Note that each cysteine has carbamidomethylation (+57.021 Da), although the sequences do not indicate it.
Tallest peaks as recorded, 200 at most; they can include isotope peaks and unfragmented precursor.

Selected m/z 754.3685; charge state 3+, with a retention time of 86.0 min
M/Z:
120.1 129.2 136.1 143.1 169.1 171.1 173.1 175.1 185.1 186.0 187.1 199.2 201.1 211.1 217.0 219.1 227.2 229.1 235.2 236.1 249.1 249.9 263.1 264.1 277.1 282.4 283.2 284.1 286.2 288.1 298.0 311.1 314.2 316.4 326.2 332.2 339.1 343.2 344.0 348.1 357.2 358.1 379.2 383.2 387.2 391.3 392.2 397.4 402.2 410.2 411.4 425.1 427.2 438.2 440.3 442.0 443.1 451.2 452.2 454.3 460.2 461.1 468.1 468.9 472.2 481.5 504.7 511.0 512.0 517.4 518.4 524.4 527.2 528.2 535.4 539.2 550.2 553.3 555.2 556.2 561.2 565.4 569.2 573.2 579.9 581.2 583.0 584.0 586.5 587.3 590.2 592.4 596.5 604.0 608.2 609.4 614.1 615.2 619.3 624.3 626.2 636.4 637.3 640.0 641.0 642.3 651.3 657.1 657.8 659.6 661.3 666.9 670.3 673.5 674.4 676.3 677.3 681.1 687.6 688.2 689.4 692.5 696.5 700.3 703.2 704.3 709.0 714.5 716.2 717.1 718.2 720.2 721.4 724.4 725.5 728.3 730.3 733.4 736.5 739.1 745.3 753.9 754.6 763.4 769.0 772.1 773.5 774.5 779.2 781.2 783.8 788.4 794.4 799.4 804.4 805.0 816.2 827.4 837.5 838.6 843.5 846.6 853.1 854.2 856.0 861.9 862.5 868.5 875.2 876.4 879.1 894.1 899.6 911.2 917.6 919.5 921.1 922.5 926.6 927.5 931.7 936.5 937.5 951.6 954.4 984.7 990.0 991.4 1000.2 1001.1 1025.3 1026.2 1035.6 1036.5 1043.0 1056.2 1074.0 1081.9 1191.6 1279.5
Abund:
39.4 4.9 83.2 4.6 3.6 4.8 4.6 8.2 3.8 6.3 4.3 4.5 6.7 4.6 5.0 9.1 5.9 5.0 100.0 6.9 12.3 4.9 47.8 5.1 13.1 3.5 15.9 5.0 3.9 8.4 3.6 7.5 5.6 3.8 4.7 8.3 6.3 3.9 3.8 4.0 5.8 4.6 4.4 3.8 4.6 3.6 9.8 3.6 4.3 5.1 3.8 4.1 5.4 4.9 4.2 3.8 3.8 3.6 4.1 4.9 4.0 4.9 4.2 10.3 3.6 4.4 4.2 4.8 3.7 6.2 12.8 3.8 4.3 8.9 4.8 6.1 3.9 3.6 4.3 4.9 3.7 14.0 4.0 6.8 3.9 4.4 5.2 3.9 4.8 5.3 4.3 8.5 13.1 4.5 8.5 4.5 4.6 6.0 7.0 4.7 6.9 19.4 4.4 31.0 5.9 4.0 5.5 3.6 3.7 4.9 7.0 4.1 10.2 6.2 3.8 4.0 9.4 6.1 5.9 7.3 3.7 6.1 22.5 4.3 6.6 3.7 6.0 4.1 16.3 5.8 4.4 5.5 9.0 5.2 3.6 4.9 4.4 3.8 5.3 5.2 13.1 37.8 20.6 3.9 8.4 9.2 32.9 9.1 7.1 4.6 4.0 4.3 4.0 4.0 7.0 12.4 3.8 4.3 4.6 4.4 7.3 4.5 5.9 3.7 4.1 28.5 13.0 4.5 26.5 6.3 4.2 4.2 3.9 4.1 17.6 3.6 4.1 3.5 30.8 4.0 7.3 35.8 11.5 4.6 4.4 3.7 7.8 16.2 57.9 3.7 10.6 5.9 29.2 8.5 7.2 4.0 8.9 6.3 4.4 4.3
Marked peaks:
mz,ion
120.1,immonium F
136.1,immonium Y
175.1,y1
235.2,a2
263.1,b2
283.2,y4++
288.1,y2
392.2,b3-H2O
410.2,b3
468.9,y7++
518.4,y8++
539.2,b4
565.4,y4
596.5,y10++
636.4,y5
637.3,y5 M+1
640.0,y11++
696.5,y12++
721.4,y18+++
773.5,y6
774.5,y6 M+1
861.9,y15++
917.6,y16-H2O++
926.6,y16++
936.5,y7
937.5,y7 M+1
1000.2,y17++
1035.6,y8
1036.5,y8 M+1
1191.6,y10
Leading candidate: VYFEDTDLSGVVYHANYLR (0.99)
Modified residues: none; Elemental formula: C104H149N25O32; Calculated mass: 2260.0800 Da; Precursor error: +1.6 ppm; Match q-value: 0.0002; Neutral mass: 2260.084 Da; Order not fixed by the main ion series: D5-D7, G10-V11, N16-Y17

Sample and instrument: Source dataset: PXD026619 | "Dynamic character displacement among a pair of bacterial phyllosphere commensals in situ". Organisms in this study: Rhizobium sp. Leaf68 and Sphingomonas sp. Leaf257. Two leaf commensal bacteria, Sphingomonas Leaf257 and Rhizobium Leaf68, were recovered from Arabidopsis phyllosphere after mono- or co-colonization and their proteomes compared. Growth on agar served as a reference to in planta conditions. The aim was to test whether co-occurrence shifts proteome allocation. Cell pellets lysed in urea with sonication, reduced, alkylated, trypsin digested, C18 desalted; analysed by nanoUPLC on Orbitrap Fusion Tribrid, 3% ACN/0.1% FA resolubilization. The peptides result from digestion with trypsin. The spectra come from Orbitrap Fusion, and fragmentation was by HCD. The fragment scans are low resolution (about ±0.5 m/z).